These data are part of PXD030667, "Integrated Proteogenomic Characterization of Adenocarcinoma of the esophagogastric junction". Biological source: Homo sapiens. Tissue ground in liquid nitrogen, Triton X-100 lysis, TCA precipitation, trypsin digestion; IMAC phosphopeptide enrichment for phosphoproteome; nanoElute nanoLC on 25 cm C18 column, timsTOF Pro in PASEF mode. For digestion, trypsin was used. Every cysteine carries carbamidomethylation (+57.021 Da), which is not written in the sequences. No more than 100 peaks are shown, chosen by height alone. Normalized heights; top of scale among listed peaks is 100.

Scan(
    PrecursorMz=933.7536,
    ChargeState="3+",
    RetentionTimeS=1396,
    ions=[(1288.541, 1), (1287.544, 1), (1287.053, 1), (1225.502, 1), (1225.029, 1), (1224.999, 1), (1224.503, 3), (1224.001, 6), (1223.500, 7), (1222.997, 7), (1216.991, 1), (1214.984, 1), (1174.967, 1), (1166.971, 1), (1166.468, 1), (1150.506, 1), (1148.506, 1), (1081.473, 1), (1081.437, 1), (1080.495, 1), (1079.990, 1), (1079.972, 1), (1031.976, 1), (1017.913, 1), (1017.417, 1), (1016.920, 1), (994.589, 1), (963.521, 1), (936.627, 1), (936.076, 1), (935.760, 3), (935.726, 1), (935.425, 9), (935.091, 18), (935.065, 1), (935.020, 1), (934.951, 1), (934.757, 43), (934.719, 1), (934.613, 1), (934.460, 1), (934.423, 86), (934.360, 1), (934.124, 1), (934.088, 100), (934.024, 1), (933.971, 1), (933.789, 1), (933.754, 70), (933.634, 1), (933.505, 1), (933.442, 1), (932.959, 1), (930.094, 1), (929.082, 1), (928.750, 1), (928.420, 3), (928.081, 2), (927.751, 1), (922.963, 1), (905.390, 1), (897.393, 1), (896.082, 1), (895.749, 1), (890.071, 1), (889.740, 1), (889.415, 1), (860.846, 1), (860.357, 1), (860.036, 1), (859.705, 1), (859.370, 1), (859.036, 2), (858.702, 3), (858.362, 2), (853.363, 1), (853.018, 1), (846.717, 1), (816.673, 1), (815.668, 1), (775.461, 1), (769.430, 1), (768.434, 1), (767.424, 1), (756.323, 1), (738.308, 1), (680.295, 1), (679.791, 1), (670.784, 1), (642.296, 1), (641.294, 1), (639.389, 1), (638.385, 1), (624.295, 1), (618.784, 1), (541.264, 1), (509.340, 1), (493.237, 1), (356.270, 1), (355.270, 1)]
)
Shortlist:
1. LLKPGEEPSEYT(-h2o)DEEDTKDHNKQD: 0.30
2. LLKPGEEPSEYTDE(-h2o)EDTKDHNKQD: 0.15
3. LLKPGEEPSEYTD(-h2o)EEDTKDHNKQD: 0.10
4. LLKPGEEPSEYTDEED(-h2o)TKDHNKQD: 0.10
Same sequence; the site is what is uncertain.
Annotated peaks under the best match: 641.29 = y(5) | 756.32 = y(6) | 493.24 = y(8) 2+ | 679.79 = y(11) 2+ | 860.36 = y(14) 2+ | 1016.92 = y(17) 2+ | 1081.44 = y(18) 2+ | 1223.00 = y(21) 2+ | 815.67 = y(21) 3+ | 1287.05 = y(22) 2+ | 858.36 = y(22) 3+ | 355.27 = b(3) | 509.34 = b(5) | 638.39 = b(6) | 767.42 = b(7) | 1079.99 = b(19) 2+ | 1148.51 = b(20) 2+ | 738.31 = y(6)-H2O | 670.78 = y(11)-H2O 2+ | 927.75 = precursor-H2O 3+ | 928.08 = precursor-NH3 3+ | 933.75 = precursor 3+ | 642.30 = y(5) iso1 | 680.30 = y(11) 2+ iso1 | 768.43 = b(7) iso1 | 858.70 = y(22) 3+ iso1 | 859.04 = y(22) 3+ iso2 | 859.37 = y(22) 3+ iso3 | 928.42 = precursor-NH3 3+ iso1 | 928.75 = precursor-NH3 3+ iso2 | 929.08 = precursor-NH3 3+ iso3 | 1017.42 = y(17) 2+ iso1 | 1017.91 = y(17) 2+ iso2 | 1080.50 = b(19) 2+ iso1 | 1223.50 = y(21) 2+ iso1 | 1224.00 = y(21) 2+ iso2 | 1224.50 = y(21) 2+ iso3 | 1287.54 = y(22) 2+ iso1